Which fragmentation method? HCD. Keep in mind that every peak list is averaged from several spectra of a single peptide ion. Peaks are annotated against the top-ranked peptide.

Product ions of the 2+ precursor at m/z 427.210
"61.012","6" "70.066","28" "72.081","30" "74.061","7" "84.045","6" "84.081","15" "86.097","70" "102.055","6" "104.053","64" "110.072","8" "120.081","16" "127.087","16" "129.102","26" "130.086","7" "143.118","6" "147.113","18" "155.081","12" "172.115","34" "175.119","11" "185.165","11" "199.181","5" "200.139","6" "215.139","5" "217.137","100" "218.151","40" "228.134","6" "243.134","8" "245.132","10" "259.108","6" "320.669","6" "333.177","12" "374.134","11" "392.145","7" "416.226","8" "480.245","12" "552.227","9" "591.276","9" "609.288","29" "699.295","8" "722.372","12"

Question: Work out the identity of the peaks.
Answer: 217.14 a(2), 86.10 imm(L/I), 104.05 imm(M), 218.15 y(2), 609.29 y(5), 129.10 y(1)-H2O, 147.11 y(1), 120.08 imm(F), 84.08 imm(K-NH3), 333.18 y(3), 480.25 y(4), 722.37 y(6), 374.13 int. EFD-H2O, 245.13 b(2), 591.28 y(5)-H2O, 243.13 int. IE, 130.09 y(1)-NH3, 392.15 int. EFD, 102.06 imm(E), 200.14 y(2)-H2O, 84.05 imm(E-H2O), 215.14 int. IE-CO

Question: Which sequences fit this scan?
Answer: MIEFDAK (confidence 99%)

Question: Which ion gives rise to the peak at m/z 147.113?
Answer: The ion at m/z 147.113 is y(1), corresponding to the last residue (K), charge 1+.

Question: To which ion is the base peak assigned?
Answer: Ion: a(2). m/z: 217.137. Corresponds to the first 2 residues (MI), charge 1+, minus CO.

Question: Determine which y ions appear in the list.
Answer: y1, y2, y3, y4, y5 and y6.